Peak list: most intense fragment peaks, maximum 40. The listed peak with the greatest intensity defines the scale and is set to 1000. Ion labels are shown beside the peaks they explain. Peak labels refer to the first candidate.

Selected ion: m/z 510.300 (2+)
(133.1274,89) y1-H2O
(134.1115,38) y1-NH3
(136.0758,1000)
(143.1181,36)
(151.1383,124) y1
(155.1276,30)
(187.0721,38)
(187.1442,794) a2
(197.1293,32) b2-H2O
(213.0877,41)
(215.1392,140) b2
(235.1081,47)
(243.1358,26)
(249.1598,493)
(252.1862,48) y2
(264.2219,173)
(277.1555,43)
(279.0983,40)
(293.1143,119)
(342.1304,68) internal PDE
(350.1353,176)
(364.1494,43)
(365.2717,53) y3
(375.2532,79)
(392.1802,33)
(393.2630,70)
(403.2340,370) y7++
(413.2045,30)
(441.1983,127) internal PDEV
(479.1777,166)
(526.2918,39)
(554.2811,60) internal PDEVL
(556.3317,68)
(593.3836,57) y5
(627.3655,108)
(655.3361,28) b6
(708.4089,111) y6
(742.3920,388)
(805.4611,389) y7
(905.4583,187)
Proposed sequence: TLPDEVLTK[+4.0251] (99%)
Modified residues: a SILAC label on K9 | Theoretical neutral mass: 1018.5848 Da | Share of listed intensity explained: 42% | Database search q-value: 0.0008

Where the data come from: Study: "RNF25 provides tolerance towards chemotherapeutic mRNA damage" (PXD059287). In terms of species, the sample is from Homo sapiens. Protein cleavage by trypsin. The measurements used Q Exactive Plus as the mass spectrometer and HCD for fragmentation.